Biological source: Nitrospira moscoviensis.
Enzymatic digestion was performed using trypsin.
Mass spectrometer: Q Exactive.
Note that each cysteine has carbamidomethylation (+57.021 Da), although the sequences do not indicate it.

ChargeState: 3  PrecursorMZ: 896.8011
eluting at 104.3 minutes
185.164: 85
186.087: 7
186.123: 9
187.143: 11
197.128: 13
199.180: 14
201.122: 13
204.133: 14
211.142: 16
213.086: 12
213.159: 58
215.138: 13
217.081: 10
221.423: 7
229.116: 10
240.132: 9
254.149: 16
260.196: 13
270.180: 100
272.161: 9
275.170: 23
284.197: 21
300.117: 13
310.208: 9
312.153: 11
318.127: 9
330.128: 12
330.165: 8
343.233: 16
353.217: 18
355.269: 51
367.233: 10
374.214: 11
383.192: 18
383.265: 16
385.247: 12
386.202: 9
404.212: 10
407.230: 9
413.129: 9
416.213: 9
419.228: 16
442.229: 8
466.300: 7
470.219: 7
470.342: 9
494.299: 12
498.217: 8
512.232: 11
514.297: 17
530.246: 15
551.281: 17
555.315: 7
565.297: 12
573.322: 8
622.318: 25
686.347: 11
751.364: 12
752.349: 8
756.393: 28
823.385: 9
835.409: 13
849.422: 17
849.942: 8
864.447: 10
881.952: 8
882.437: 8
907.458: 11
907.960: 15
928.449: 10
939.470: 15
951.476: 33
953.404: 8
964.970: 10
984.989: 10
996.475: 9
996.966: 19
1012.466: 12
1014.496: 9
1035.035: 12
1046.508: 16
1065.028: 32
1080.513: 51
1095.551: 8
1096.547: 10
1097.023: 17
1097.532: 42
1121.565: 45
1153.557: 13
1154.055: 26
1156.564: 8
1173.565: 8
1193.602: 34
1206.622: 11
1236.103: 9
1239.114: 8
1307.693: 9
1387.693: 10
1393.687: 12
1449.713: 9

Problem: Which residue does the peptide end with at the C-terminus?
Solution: Lysine, i.e. K.

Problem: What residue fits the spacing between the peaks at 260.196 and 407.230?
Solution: With a residue mass of 147.035, methionine (M) with oxidation matches the gap of 147.034.

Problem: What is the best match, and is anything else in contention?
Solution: LVGIITVDDVVDVIREEATEDM(ox)LK
How sure: 99%

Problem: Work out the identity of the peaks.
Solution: a2 185.164, b2 213.159, y2 260.196, b3 270.180, internal GII 284.197, internal VDD 330.128, y3-64 343.233, a4 355.269, b4 383.265, y3 407.230, y6 752.349, y7 823.385, y15-64^2+ 849.942, y15^2+ 881.952, y16-64^2+ 907.458, y16-64^2+ iso1 907.960, y16^2+ 939.470, y17-64^2+ 964.970, y17^2+ 996.966, y18^2+ 1046.508, y19-64^2+ 1065.028, y19^2+ 1097.023, y19^2+ iso1 1097.532, y20-64^2+ 1121.565, y20^2+ 1153.557, y20^2+ iso1 1154.055, y10-64 1173.565, y12 1449.713

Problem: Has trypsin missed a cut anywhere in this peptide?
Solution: After R15; 1 in total.

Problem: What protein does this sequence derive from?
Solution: Magnesium transporter MgtE (mgtE, A0A0K2GGS2), residues 275 to 298.

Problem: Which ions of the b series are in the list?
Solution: b2, b3 and b4.